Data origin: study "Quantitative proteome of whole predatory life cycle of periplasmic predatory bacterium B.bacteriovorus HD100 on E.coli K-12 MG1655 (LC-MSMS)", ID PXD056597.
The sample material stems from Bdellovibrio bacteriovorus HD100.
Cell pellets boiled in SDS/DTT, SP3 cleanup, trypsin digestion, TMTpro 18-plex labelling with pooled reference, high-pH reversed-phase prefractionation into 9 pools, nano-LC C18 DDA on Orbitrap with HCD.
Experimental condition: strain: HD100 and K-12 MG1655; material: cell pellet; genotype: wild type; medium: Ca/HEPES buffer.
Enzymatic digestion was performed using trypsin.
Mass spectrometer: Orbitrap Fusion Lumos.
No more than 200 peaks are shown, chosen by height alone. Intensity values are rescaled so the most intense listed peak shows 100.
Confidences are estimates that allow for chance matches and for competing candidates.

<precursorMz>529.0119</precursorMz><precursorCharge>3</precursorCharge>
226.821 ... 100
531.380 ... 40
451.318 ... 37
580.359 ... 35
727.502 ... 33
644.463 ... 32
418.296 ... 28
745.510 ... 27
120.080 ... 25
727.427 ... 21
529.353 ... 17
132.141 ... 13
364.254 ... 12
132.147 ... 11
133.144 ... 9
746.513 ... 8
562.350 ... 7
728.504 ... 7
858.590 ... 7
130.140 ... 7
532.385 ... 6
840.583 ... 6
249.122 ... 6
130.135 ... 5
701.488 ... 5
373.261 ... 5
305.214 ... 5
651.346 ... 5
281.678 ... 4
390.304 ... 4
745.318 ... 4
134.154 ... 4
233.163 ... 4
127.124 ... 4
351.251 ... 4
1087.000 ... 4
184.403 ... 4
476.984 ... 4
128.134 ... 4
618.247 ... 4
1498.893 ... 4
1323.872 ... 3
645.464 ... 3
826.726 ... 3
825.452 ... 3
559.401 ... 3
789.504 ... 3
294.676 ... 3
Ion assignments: 451.318 (y1), 580.359 (y2), 727.427 (y3), 418.296 (b1), 531.380 (b2), 644.463 (b3), 745.510 (b4), 858.590 (b5), 562.350 (y2-H2O), 281.678 (y2-H2O^2+), 727.502 (b4-H2O), 840.583 (b5-H2O), 390.304 (a1), 120.080 (F immonium), 305.214 (cleaved tag), 127.124 (reporter), 128.134 (reporter), 130.135 (reporter), 130.140 (reporter), 132.141 (reporter), 132.147 (reporter), 133.144 (reporter), 134.154 (reporter), 532.385 (b2 13C), 645.464 (b3 13C), 728.504 (b4-H2O 13C), 746.513 (b4 13C)
Plausible peptides:
  (+304.21)-LLLTLFEK(+304.21): 99%
Modified residues: a TMTpro tag on the N-terminus and a TMTpro tag on K8; Molecular formula: C64[13C]14H131N11[15N]4O18; Calculated monoisotopic mass: 1584.0148 Da; Bonds covered: 7 of 7; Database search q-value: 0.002; Protein's organism: Bdellovibrio bacteriovorus; Precursor neutral mass: 1584.014 Da